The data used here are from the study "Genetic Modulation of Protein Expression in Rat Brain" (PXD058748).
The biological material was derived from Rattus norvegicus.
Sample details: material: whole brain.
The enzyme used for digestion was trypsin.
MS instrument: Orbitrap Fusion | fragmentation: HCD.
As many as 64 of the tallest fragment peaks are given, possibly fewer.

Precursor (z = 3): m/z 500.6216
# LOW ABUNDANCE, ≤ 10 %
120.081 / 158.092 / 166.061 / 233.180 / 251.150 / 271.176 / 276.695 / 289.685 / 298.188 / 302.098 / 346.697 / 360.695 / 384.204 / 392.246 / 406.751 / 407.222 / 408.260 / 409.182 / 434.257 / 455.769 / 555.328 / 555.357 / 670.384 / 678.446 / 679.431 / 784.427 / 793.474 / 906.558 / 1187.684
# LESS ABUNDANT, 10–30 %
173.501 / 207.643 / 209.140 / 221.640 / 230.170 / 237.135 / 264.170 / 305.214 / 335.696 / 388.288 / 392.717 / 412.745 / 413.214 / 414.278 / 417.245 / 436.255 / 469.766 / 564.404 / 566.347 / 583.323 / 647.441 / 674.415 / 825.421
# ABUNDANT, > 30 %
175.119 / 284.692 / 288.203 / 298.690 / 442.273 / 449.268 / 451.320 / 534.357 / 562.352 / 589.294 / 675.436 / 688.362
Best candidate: [TMTpro]-SGLIHVGDELR
Posterior probability: 99%
Mods: a TMTpro tag on the N-terminus; Calculated mass: 1498.8428 Da; Precursor error: +0.1 ppm; Share of listed intensity explained: 48%; Backbone bonds with an ion: 9 of 10; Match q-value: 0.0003; From protein: MAGUK p55 subfamily member 7 (Mpp7, Q5U2Y3); Protein positions: 176-186; Species: Rattus norvegicus; Neutral mass: 1498.843 Da
Assignments:
562.352  b3
589.294  y5
675.436  b4
688.362  y6
449.268  b2
288.203  y2
175.119  y1
534.357  a3
305.214  intact tag
417.245  y3
825.421  y7
209.140  internal HV-CO
237.135  internal HV
647.441  a4
413.214  y7 2+
158.092  y1-NH3
302.098  internal GDE
271.176  y2-NH3
392.246  b1
406.751  b5 2+
251.150  internal IH
409.182  internal HVGD